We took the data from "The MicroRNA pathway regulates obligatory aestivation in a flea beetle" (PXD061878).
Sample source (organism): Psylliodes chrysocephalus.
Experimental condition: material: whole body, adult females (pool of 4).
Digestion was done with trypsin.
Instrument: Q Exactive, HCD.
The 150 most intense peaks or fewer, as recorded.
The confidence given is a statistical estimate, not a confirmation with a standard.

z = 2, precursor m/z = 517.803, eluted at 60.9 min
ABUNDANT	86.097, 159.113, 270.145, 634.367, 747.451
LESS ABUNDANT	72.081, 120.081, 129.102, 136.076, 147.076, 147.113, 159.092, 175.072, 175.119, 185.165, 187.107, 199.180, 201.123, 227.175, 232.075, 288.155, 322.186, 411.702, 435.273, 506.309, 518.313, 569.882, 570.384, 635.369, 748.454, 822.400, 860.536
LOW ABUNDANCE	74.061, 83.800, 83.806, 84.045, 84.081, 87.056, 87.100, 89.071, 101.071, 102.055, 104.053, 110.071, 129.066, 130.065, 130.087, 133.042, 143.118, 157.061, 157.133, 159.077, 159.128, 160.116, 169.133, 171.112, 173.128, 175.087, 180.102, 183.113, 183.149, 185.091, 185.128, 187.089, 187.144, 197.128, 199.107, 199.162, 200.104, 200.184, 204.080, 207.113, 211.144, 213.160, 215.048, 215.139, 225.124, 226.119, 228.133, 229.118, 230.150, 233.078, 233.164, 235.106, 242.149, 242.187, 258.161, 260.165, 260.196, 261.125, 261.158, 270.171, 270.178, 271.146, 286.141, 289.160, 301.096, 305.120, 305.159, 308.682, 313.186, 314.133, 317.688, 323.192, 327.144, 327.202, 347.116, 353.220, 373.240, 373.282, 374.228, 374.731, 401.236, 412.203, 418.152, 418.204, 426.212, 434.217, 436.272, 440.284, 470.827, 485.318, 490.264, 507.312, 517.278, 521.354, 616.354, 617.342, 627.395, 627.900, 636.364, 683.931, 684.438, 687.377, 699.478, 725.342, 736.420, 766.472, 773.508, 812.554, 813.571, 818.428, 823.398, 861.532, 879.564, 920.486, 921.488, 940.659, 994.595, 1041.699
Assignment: SSLIQALFR, fair; else SSIIQALFR, speculative
Neutral mass: 1033.591 Da
Fragment assignments for the first candidate:
- immonium Q-NH3, 84.045
- immonium L/I, 86.097
- immonium L/I iso1, 87.100
- immonium Q, 101.071
- immonium F, 120.081
- a2, 147.076
- b2-H2O, 157.061
- internal AL-CO, 157.133
- internal SL-CO, 173.128
- b2, 175.072
- y1, 175.119
- internal SL-H2O, 183.113
- internal AL, 185.128
- internal LI-CO, 199.180
- internal QA, 200.104
- internal LI-CO iso1, 200.184
- internal SL, 201.123
- internal LI, 227.175
- internal LF-CO, 233.164
- internal IQ, 242.149
- internal LF, 261.158
- b3-H2O, 270.145
- b3-H2O iso1, 271.146
- b3, 288.155
- b3 iso1, 289.160
- y2-NH3, 305.159
- internal IQA, 313.186
- y5²⁺, 317.688
- y2, 322.186
- y2 iso1, 323.192
- y6²⁺, 374.228
- y6²⁺ iso1, 374.731
- b4, 401.236
- y3, 435.273
- y3 iso1, 436.272
- y4, 506.309
- y4 iso1, 507.312
- y5-NH3, 617.342
- y5, 634.367
- y5 iso1, 635.369
- y6, 747.451
- y6 iso1, 748.454
- y7, 860.536
- y7 iso1, 861.532